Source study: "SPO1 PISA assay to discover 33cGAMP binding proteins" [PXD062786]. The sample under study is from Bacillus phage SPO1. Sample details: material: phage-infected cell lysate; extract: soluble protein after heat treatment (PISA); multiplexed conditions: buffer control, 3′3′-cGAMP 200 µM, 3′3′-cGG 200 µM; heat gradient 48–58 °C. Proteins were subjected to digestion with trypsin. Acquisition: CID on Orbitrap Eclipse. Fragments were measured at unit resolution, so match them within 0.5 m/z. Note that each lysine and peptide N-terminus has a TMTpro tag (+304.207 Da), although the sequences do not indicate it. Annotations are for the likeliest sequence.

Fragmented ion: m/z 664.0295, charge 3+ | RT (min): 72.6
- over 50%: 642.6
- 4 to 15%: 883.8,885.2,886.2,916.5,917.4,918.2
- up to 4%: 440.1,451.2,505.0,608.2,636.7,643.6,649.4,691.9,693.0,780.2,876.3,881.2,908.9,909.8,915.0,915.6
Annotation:
| m/z | ion |
|---|---|
| 451.2 | y1+ +K |
Putative peptide: STDRDM[Oxidation]IASLEK, probable, 90%
Modifications: oxidation on M6
Theoretical neutral mass: 1989.0698 Da
Mass error: -1.6 ppm
Share of listed intensity explained: 2%
Cleavages seen: 1 of 11
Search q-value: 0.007
Observed mass: 1989.067 Da
Stretches of unproven order: S1-E11